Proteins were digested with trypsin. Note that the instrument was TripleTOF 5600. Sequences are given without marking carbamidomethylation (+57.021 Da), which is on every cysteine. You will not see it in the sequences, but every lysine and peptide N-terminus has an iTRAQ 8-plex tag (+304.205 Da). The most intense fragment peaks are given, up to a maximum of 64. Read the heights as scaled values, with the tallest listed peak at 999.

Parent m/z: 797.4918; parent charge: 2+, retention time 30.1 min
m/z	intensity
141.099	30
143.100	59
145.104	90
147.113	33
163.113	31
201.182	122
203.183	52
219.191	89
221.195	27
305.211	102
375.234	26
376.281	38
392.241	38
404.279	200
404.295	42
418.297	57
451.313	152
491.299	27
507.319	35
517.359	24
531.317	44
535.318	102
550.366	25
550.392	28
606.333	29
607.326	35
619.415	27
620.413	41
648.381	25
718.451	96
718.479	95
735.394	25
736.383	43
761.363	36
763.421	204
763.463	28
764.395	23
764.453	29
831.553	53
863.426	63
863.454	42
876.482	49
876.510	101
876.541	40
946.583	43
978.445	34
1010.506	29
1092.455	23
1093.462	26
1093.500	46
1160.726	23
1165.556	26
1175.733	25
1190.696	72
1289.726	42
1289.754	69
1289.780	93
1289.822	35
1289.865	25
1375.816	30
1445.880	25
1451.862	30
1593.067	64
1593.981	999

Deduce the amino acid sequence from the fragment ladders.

Converting the precursor at m/z 797.4918 (2+) to neutral mass gives 1592.969 Da.

The y ions, taken from the C-terminus, build up from water plus a proton (19.018):
y1 451.313: +432.295 = K(+304.21)
y2 550.392: +99.079 = V
y4 718.479: +168.087 = a mass that would fit A + P
y5 831.553: +113.074 = L/I
y6 946.583: +115.030 = D
y8 1190.696: +244.113 = a mass that would fit F + P, or L/I + M
End of the y ladder to MH+: 403.28 = V with the terminal +304.21

b series | from N-terminus | start H+ (1.007):
b1 404.279: +403.272 = V with the terminal +304.21
b2 535.318: +131.039 = M
b4 763.421: +228.103 = a mass that would fit D + L/I, or E + V, or M + P, or N + N
b5 876.510: +113.089 = L/I

b 535.318 plus y 946.583 differs from the neutral mass plus two protons by 113.08 = L/I

Together the steps give VMLDL[gap 168.087]VK, with each open stretch written as its mass. I and L are not distinguished.

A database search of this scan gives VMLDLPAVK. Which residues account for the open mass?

168.087 = PA (calculated 168.090)
Calculated mass 1592.979 Da; observed 1592.969 Da.

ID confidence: almost certain
Fragment ions:
y1+: 451.313
y2+: 550.392
y4+: 718.479
y5+: 831.553
y6+: 946.583
y8+: 1190.696
b1+: 404.279
b2+: 535.318
b4+: 763.421
b5+: 876.510
a1+: 376.281
a2+: 507.319
a3+: 620.413
prec+: 1593.981
tag ion: 305.211